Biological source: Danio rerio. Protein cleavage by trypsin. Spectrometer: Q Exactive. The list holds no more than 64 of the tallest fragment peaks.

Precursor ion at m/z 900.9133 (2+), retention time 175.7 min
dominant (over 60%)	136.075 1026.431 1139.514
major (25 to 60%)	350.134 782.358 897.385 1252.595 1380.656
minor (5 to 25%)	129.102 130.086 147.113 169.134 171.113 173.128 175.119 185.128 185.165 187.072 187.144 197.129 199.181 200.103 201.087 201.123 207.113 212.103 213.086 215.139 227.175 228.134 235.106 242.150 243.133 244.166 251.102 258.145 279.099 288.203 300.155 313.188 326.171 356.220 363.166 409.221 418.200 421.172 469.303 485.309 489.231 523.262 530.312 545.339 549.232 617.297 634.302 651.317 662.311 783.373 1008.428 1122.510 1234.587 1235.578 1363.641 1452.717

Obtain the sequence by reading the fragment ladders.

The neutral mass calculated from the precursor m/z 900.9133 and charge 2+ is 1799.812 Da.

y ladder, read from the C-terminal end, beginning with water plus a proton (19.018):
y1 175.119: +156.101 = R
y3 409.221: +234.102 = a gap that could be A + Y, or F + S, or H + P
y4 523.262: +114.041 = N
y5 651.317: +128.055 = Q
y6 782.358: +131.041 = M
y7 897.385: +115.027 = D
y8 1026.431: +129.046 = E
y9 1139.514: +113.083 = L/I
y10 1252.595: +113.081 = L/I
y11 1380.656: +128.061 = Q
Interval from the last y ion to the full peptide (MH+): 420.16 = a gap (residues unknown)

b series (read from the N-terminus; start 1.007, a proton):
b? 187.072: +186.065 = a gap that could be W, or A + D, or E + G
b? 350.134: +163.062 = Y
b? 421.172: +71.038 = A
b? 549.232: +128.060 = Q
b? 662.311: +113.079 = L/I

Reading, N- to C-terminus: <gap 186.065>YAQLLEDMQN<gap 234.102>R (unresolved stretches are given as masses). I and L are not distinguished.

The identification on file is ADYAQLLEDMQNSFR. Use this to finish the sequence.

AD accounts for the 186.065 gap (calc. 186.064).
SF accounts for the 234.102 gap (calc. 234.100).
The peptide's calculated mass is 1799.815 Da.

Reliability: confident
Marked peaks: Y immonium = 136.075 | y1+ = 175.119 | b2+ = 187.072 | int(LL-CO) = 199.181 | int(AQ) = 200.103 | int(YA-CO) = 207.113 | int(LE-CO) = 215.139 | int(LL) = 227.175 | int(YA) = 235.106 | int(QL) = 242.150 | int(LE) = 243.133 | int(DY-CO) = 251.102 | int(DY) = 279.099 | int(AQL) = 313.188 | b3+ = 350.134 | int(LLE) = 356.220 | int(YAQ) = 363.166 | y3+ = 409.221 | b4+ = 421.172 | y4+ = 523.262 | b5+ = 549.232 | y5-NH3+ = 634.302 | y5+ = 651.317 | b6+ = 662.311 | y6+ = 782.358 | y7+ = 897.385 | y8-H2O+ = 1008.428 | y8+ = 1026.431 | y9+ = 1139.514 | y10-H2O+ = 1234.587 | y10-NH3+ = 1235.578 | y10+ = 1252.595 | y11-NH3+ = 1363.641 | y11+ = 1380.656